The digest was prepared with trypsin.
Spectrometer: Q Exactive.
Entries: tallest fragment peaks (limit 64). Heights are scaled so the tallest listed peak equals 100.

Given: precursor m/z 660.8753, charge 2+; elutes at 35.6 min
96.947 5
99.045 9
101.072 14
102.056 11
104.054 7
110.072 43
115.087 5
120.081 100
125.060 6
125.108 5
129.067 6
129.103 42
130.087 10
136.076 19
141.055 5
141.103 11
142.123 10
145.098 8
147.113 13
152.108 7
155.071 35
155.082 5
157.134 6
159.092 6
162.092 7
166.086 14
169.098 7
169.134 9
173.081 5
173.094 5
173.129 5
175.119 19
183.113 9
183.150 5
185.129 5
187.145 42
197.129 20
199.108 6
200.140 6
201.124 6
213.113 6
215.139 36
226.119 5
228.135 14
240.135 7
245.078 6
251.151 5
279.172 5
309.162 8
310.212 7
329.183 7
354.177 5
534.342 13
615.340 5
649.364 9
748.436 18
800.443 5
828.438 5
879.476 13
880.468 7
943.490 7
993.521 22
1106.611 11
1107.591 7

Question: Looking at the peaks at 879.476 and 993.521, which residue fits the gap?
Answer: The gap equals 114.045 and corresponds to asparagine (N), which has a residue mass of 114.043.

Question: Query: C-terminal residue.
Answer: The residue is phenylalanine (F).

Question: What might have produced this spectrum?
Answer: LTINMVDRVLF (99%)

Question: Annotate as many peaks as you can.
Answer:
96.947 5 none
99.045 9 none
101.072 14 none
102.056 11 none
104.054 7 M immonium
110.072 43 none
115.087 5 none
120.081 100 F immonium
125.060 6 none
125.108 5 none
129.067 6 none
129.103 42 none
130.087 10 none
136.076 19 none
141.055 5 none
141.103 11 none
142.123 10 none
145.098 8 none
147.113 13 none
152.108 7 none
155.071 35 none
155.082 5 none
157.134 6 none
159.092 6 none
162.092 7 none
166.086 14 y1
169.098 7 none
169.134 9 none
173.081 5 none
173.094 5 none
173.129 5 none
175.119 19 none
183.113 9 none
183.150 5 none
185.129 5 none
187.145 42 a2
197.129 20 b2-H2O
199.108 6 none
200.140 6 int. IN-CO
201.124 6 none
213.113 6 none
215.139 36 b2
226.119 5 none
228.135 14 int. IN
240.135 7 none
245.078 6 none
251.151 5 none
279.172 5 y2
309.162 8 none
310.212 7 b3-H2O
329.183 7 int. TIN
354.177 5 none
534.342 13 y4
615.340 5 none
649.364 9 y5
748.436 18 y6
800.443 5 none
828.438 5 none
879.476 13 y7
880.468 7 none
943.490 7 none
993.521 22 y8
1106.611 11 y9
1107.591 7 none

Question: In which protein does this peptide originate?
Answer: OmpA-like domain-containing protein (NITMOv2_2507, A0A0K2GD97), residues 382 to 392; number of other genes with the same peptide: 1.

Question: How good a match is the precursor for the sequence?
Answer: The calculated m/z is 660.8708, so the error is +6.7 ppm.

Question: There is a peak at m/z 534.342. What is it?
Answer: m/z 534.342 corresponds to y4, i.e. the last 4 residues (RVLF), charge 1+.

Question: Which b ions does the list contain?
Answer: b2.